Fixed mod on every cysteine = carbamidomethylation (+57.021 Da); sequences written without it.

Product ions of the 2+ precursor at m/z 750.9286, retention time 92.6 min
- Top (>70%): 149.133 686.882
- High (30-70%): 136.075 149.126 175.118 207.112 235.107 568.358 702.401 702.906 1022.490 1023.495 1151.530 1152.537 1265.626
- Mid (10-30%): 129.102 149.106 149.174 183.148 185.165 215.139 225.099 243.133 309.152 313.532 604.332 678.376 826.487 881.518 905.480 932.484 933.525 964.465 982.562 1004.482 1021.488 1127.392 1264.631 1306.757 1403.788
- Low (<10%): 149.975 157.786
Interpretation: PPGGPLTEALPPARK
ID confidence: good
Modified residues: none
Molecular formula: C68H113N19O19
Monoisotopic mass: 1499.8460 Da
Error: -2.2 ppm
Bond coverage: 6 of 14
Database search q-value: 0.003
Protein match: NADH dehydrogenase [ubiquinone] 1 beta subcomplex subunit 9 (NDUFB9, Q9Y6M9)
Taxon: Homo sapiens
Observed mass: 1499.843 Da
Cleavage: one end was not made by the enzyme
Residues the ladder does not order: P5-L6, E8-L10, P11-K15
Explained peaks: 129.10 (y1-H2O), 309.15 (b4), 568.36 (y5), 702.40 (y14²⁺), 702.91 (y14²⁺+i), 881.52 (y8), 982.56 (y9), 1306.76 (y13), 1403.79 (y14)

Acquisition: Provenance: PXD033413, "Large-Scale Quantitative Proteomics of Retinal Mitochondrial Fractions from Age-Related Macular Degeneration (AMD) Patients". Sample organism: Homo sapiens. Sample details: material: retinal pigment epithelium, organelle-enriched fraction; clinical group: early AMD (Minnesota Grading System stage 2). The digesting enzyme was trypsin. Measurements were performed with Orbitrap Fusion Lumos as the instrument.